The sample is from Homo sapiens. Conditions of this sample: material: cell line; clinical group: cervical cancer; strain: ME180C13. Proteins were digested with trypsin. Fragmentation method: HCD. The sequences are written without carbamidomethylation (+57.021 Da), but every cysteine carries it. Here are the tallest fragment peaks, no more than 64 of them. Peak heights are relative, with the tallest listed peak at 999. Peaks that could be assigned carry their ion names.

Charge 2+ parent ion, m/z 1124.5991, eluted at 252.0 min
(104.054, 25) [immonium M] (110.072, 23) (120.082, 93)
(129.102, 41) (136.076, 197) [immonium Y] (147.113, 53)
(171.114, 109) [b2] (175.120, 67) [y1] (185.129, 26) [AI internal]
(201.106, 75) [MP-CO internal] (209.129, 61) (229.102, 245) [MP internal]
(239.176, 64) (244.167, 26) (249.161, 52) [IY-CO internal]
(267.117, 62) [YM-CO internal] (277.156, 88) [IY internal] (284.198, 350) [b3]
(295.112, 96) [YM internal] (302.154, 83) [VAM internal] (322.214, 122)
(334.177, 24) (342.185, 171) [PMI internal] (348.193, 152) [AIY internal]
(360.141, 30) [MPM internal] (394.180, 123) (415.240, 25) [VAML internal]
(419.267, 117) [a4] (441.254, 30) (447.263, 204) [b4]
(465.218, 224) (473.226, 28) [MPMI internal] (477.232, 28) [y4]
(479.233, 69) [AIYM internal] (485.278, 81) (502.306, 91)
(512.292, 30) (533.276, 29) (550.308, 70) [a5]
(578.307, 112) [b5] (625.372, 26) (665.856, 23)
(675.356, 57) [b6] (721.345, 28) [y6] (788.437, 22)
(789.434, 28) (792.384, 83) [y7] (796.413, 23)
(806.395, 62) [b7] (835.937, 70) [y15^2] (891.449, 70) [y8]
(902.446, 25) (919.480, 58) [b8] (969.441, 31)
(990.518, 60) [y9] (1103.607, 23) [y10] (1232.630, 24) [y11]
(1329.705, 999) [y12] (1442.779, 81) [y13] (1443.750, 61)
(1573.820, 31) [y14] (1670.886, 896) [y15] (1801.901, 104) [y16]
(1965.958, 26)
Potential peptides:
#1 VAIYMPMIPELVVAMLACAR [confident, 99%]
Molecular formula: C101H170N24O25S4; Precursor mass error: +8.2 ppm; Explained intensity: 79%; Cleavages seen: 15 of 19; Source protein: Acetyl-coenzyme A synthetase, cytoplasmic (ACSS2, Q9NR19); Protein positions: 163-182; Organism: Homo sapiens; Measured neutral mass: 2247.184 Da